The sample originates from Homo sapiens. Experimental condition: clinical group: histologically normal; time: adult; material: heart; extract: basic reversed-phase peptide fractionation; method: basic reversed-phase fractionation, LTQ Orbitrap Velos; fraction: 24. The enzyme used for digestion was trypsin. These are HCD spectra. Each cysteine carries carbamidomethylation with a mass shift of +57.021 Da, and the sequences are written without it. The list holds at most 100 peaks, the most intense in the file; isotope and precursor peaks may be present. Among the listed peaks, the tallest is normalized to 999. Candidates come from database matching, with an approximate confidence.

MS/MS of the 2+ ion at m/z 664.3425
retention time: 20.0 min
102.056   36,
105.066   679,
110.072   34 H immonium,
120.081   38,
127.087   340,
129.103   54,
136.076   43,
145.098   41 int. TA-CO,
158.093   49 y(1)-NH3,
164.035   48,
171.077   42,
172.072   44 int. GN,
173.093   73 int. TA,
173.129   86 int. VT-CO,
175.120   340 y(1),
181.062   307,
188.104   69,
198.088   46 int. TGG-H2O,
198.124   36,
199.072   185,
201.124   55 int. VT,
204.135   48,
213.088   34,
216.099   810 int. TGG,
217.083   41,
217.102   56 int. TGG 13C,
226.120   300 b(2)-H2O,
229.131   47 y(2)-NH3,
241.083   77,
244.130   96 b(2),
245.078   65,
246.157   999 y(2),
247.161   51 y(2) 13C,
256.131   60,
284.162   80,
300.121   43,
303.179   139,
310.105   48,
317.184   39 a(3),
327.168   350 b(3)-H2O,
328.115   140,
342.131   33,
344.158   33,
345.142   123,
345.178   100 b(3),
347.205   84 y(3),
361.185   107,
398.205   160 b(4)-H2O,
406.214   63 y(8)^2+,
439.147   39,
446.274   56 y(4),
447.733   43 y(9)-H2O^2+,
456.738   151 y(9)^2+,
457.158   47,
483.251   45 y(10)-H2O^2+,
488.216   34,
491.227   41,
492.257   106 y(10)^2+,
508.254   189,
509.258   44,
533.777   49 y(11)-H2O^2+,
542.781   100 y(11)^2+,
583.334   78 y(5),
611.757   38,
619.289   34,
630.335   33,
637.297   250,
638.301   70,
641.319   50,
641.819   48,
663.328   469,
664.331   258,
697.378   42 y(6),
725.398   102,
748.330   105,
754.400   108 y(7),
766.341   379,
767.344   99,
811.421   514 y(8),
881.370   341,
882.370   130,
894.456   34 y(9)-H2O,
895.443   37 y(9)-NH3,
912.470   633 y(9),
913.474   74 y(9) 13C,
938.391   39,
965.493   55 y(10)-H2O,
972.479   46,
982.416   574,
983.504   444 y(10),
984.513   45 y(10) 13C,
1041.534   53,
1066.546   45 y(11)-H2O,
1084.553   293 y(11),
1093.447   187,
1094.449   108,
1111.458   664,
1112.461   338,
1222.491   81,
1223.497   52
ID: [Carbamyl]-SLTATGGNHVTAR
Match confidence: 0.99
Source protein: Filamin-C (FLNC, Q14315)
Organism: Homo sapiens
Precursor neutral mass: 1326.670 Da
Residues whose order the peaks leave open: S1-L2